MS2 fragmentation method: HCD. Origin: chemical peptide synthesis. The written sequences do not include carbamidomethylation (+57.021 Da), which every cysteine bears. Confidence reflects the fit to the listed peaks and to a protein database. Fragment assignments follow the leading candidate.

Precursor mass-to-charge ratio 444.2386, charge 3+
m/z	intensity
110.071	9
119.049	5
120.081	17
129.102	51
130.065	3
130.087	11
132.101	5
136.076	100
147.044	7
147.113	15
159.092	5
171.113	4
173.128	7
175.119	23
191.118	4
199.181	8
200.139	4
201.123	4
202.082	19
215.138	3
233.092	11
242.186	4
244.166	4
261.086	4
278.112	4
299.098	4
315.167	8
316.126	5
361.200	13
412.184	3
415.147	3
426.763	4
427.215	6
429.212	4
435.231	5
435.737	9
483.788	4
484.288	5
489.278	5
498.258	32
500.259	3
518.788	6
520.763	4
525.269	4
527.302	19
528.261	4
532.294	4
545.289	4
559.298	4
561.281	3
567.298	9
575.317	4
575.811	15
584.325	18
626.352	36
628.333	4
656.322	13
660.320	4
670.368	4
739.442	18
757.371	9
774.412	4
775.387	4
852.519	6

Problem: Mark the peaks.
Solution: 175.12 (y1+), 361.20 (y2+), 498.26 (y3+), 626.35 (y4+), 739.44 (y5+), 852.52 (y6+), 426.76 (y6++), 483.79 (y7++), 527.30 (y8++), 584.33 (y9++), 278.11 (b2+), 518.79 (y8-NH3++), 575.32 (y9-H2O++), 575.81 (y9-NH3++), 261.09 (b2-NH3+), 202.08 (internal NS), 242.19 (internal IK), 315.17 (internal SNL), 316.13 (internal NSN), 429.21 (internal NSNL), 110.07 (immonium H), 136.08 (immonium Y), 159.09 (immonium W)

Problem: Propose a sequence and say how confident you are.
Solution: YNSNLIKHWR
Confidence in the match: very strong

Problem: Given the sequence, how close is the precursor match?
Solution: The calculated m/z equals 444.2387; accordingly, the error equals -0.2 ppm.

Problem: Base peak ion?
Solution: m/z 136.076 = immonium Y; the immonium ion of tyrosine.

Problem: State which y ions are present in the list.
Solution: y1, y2, y3, y4, y5, y6, y7, y8 and y9.

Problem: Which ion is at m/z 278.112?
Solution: The peak at m/z 278.112 comes from b2+, that is, the first 2 residues (YN), charge 1+.